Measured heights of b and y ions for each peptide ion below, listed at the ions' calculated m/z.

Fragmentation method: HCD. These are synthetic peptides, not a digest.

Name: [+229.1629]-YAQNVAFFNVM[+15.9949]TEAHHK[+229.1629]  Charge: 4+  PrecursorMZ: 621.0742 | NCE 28
376.276 182 [y1+] | 393.234 45 [b1+] | 464.271 182 [b2+] | 476.264 45 [y6++] | 513.335 227 [y2+] | 549.782 182 [y7++] |
592.329 363 [b3+] | 599.316 182 [y8++] | 650.394 91 [y3+] | 656.337 363 [y9++] | 706.372 999 [b4+] | 721.431 45 [y4+] |
729.872 363 [y10++] | 803.406 454 [y11++] | 805.441 136 [b5+] | 838.924 363 [y12++] | 876.478 272 [b6+] | 951.521 45 [y6+] |
1023.546 45 [b7+]

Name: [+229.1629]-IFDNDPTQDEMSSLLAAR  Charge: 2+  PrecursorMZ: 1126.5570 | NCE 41
175.119 699 [y1+] | 246.156 110 [y2+] | 317.193 160 [y3+] | 343.254 969 [b1+] | 430.277 110 [y4+] | 490.323 310 [b2+] |
543.361 70 [y5+] | 605.350 849 [b3+] | 630.393 100 [y6+] | 717.425 110 [y7+] | 719.393 250 [b4+] | 834.419 999 [b5+] |
848.466 260 [y8+] | 977.508 519 [y9+] | 1032.520 100 [b7+] | 1092.535 70 [y10+] | 1275.605 70 [b9+] | 1418.694 480 [y13+]

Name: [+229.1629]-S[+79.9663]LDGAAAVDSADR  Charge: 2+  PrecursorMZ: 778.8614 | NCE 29
175.119 659 [y1+] | 290.146 40 [y2+] | 361.183 30 [y3+] | 397.169 210 [b1+] | 448.215 999 [y4+] | 510.253 10 [b2+] |
563.242 90 [y5+] | 625.280 280 [b3+] | 662.310 50 [y6+] | 682.301 40 [b4+] | 733.348 110 [y7+] | 753.338 100 [b5+] |
804.385 130 [y8+] | 824.375 90 [b6+] | 875.422 60 [y9+] | 895.412 90 [b7+] | 932.443 569 [y10+] | 994.481 50 [b8+] |
1047.470 110 [y11+] | 1109.508 110 [b9+] | 1160.554 120 [y12+]

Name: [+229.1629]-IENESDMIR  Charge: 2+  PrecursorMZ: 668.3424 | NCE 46
175.119 999 [y1+] | 288.203 110 [y2+] | 343.254 370 [b1+] | 419.243 609 [y3+] | 472.297 340 [b2+] | 534.270 50 [y4+] |
586.340 290 [b3+] | 621.302 120 [y5+] | 715.382 170 [b4+] | 750.345 30 [y6+] | 802.414 80 [b5+] | 864.388 60 [y7+] |
917.441 460 [b6+] | 993.431 40 [y8+] | 1048.482 10 [b7+]